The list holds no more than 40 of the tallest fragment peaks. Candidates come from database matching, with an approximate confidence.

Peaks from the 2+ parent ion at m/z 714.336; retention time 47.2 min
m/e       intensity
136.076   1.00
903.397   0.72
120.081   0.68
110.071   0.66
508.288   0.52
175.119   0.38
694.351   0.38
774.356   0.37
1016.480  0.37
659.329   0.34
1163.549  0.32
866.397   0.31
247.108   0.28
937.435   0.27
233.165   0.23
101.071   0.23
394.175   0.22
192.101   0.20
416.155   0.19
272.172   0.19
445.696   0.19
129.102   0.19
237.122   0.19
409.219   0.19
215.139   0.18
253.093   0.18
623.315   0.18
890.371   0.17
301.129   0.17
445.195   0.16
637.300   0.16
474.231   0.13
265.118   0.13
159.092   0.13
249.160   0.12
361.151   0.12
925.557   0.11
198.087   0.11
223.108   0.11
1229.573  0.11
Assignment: YTFIEDC[Carbamidomethyl]INPR
Match probability: 99%
Also possible: none
Share of listed intensity explained: 48%; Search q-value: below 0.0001; Measured neutral mass: 1426.657 Da; Stretches of unproven order: Y1-T2, C7-N9
Identified fragments: Imm-F (120.081) | Imm-Y (136.076) | y1+ (175.119) | a2+ (237.122) | b2-H2O+ (247.108) | b2+ (265.118) | y2+ (272.172) | b3-H2O+ (394.175) | y5+ (659.329) | y6+ (774.356) | y7+ (903.397) | y8+ (1016.480) | y9+ (1163.549)

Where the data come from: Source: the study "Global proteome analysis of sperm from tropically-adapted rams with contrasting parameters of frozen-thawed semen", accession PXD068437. The sample comes from Ovis aries. Digestion enzyme: trypsin. The spectra were recorded on Q Exactive Plus.